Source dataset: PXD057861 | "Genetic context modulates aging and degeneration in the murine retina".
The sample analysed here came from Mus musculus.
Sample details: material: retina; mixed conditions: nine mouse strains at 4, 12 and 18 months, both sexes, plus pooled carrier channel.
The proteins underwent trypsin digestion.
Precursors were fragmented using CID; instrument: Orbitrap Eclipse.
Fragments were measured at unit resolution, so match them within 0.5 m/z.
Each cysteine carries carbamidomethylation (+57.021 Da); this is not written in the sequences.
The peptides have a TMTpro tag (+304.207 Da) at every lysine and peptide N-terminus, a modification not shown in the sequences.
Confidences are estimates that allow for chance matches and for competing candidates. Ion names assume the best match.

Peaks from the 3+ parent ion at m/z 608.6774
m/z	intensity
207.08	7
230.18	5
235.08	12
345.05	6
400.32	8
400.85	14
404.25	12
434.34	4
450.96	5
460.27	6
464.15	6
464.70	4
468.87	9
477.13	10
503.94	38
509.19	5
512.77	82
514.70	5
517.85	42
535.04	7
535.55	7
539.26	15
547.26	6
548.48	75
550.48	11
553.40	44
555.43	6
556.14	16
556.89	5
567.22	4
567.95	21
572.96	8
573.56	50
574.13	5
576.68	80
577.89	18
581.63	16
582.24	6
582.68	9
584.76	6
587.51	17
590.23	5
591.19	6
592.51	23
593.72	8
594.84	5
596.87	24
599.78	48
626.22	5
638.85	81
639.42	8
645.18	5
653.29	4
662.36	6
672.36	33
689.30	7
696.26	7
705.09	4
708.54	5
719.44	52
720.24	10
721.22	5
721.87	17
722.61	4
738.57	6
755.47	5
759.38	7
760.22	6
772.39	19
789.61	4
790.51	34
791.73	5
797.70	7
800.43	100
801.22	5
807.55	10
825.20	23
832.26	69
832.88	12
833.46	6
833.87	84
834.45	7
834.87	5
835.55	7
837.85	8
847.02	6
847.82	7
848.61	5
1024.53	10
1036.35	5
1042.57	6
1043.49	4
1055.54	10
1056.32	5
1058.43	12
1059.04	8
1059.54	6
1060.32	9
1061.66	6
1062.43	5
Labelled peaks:
y2	548.48
y3	662.36
y4	719.44
y5	790.51
y7	1024.53
y7^2+	512.77
y8^2+	576.68
b1	404.25
b3	672.36
b4	800.43
b4^2+	400.85
b6^2+	517.85
b7^2+	553.40
b8^2+	581.63
b9^2+	638.85
y1-NH3	434.34
b8-H2O^2+	572.96
Top candidate: VMHQPHAGNPK [99%]
PTMs: only the fixed ones
Formula: C68[13C]14H132N20[15N]4O20S
Monoisotopic mass: 1823.0122 Da
Precursor error: -1.0 ppm
Intensity explained: 43%
Cleavages seen: 7 of 10
Peptide ends: one end was not made by the enzyme
Order not shown by the fragments: M2-H3, P5-H6, P10-K11